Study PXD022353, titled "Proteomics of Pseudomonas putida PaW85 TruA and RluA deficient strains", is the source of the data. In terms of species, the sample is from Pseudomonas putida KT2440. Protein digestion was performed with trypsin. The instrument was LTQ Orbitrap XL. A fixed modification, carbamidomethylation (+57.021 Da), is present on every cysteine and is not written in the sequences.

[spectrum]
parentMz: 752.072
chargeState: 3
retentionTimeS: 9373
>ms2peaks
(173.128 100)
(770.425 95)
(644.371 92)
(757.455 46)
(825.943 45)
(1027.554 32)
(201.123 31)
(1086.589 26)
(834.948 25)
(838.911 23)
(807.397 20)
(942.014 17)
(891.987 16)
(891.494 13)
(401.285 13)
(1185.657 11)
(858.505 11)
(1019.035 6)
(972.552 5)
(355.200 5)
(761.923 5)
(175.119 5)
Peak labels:
  175.119 y_1 +R
  401.285 y_3 +IL
  644.371 y_6 +GAD
  757.455 y_7 +L
  858.505 y_8 +T
  972.552 y_9 +N
  1086.589 y_10 +N
  1185.657 y_11 +V
  770.425 y_14^2 +PEK
  834.948 y_15^2 +E
  891.494 y_16^2 +I
  942.014 y_17^2 +T
  1027.554 y_19^2 +GN
  201.123 b_2 +SL
  761.923 y_14-17^2
  825.943 y_15-18^2
  1019.035 y_19-17^2
  173.128 a_2
  355.200 internal PEK
Proposed sequence: SLGNTIEPEKVNNTLGADILR (confidence 0.99)
Mods: none; Matched intensity: 91%; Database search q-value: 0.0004; Protein match: Isoleucine--tRNA ligase (ileS, Q88Q92); Protein positions: 612-632; Residues the ladder does not order: S1-L2, G3-N4, P8-K10, G16-D18